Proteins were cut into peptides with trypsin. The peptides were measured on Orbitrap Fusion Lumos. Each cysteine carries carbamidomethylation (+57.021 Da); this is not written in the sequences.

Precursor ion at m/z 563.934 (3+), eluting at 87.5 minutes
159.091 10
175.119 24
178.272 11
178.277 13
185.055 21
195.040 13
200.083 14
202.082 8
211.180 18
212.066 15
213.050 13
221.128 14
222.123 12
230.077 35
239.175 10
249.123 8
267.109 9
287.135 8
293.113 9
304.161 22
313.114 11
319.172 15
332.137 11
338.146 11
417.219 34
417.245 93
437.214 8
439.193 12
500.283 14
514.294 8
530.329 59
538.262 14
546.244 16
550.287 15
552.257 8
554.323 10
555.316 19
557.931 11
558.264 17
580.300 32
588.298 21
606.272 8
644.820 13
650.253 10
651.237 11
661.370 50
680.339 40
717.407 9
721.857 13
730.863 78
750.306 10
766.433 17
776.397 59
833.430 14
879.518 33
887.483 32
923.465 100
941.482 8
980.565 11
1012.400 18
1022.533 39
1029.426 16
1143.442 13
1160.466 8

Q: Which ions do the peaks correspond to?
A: [(175.12, "y1"), (202.08, "a2"), (212.07, "b2-H2O"), (213.05, "b2-NH3"), (230.08, "b2"), (267.11, "internal EH"), (287.14, "y2-NH3"), (304.16, "y2"), (313.11, "b3-H2O"), (338.15, "internal AEH"), (417.25, "y3"), (437.21, "internal AEHV"), (439.19, "internal TAEH"), (530.33, "y4"), (557.93, "precursor-H2O+++"), (558.26, "precursor-NH3+++"), (580.30, "y9++"), (644.82, "y10++"), (650.25, "b6-H2O"), (651.24, "b6-NH3"), (661.37, "y5"), (680.34, "y11++"), (721.86, "y12-H2O++"), (730.86, "y12++"), (750.31, "b7-NH3"), (776.40, "y6"), (923.47, "y7"), (1012.40, "b9-NH3"), (1022.53, "y8"), (1029.43, "b9"), (1143.44, "b10-NH3"), (1160.47, "b10")]

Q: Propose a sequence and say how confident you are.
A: {"DNTAEHVFDMLIER": "near certain"}

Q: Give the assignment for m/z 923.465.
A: What appears at m/z 923.465 is y7, namely the last 7 residues (FDMLIER), charge 1+.

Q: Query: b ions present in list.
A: b2, b9 and b10.

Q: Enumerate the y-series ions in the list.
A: y1, y2, y3, y4, y5, y6, y7, y8, y9, y10, y11 and y12.